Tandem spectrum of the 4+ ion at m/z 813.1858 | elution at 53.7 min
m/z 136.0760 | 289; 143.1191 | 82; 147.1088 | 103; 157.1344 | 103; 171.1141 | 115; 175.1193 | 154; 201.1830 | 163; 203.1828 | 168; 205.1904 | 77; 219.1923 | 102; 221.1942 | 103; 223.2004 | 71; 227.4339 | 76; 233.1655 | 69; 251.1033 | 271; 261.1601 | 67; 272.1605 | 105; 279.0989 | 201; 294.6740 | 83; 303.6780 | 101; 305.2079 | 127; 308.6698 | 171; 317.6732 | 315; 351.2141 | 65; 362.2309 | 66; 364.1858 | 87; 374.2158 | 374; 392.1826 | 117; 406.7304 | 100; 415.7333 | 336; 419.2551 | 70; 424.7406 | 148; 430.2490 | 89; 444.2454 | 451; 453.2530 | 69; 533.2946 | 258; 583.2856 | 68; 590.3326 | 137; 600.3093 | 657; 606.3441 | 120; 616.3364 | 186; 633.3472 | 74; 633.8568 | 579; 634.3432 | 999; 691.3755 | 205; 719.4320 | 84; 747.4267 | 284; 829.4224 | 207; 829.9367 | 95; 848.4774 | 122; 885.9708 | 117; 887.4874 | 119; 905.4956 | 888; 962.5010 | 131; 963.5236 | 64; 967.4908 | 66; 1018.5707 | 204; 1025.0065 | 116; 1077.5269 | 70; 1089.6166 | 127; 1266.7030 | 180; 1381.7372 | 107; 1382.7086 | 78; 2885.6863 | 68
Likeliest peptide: [iTRAQ8plex]-GGNTLTGLALNYIFEN[Deamidated]SFK[iTRAQ8plex]PEAGAR, secure
Modified residues: an iTRAQ 8-plex tag on the N-terminus, deamidation on N16 and an iTRAQ 8-plex tag on K19 | Calculated mass: 3248.7291 Da | Mass error: -4.6 ppm | Share of listed intensity explained: 61% | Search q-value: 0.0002 | Precursor neutral mass: 3248.714 Da
Peak identities: 634.3432: b4 | 905.4956: b7 | 600.3093: y6 | 633.8568: y9^2+ | 374.2158: y4 | 136.0760: Imm-Y | 747.4267: b5 | 533.2946: b3 | 829.4224: y12^2+ | 691.3755: y10^2+ | 1018.5707: b8 | 616.3364: b4-18 | 1266.7030: y9 | 175.1193: y1 | 590.3326: y8^2+ | 1089.6166: b9 | 848.4774: b6 | 887.4874: b7-18 | 885.9708: y13^2+ | 171.1141: int GL | 1381.7372: y10 | 272.1605: int LTG | 719.4320: a5 | 143.1191: int GL-28 | 419.2551: b2 | 233.1655: int IF-28 | 583.2856: y6-17 | 261.1601: int IF | 967.4908: y14^2+ | 362.2309: b1 | 963.5236: y24^3+

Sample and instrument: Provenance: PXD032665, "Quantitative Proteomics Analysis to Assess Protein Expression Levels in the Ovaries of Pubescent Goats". Species: Capra hircus. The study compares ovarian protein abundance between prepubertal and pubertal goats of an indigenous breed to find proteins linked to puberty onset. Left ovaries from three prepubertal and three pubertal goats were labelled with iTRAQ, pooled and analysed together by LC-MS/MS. The sample: strain: Anhui white goat; material: ovary; itraq mix: prepubertal and pubertal ovaries. Cleavage enzyme: trypsin. The instrument in this experiment was Q Exactive HF.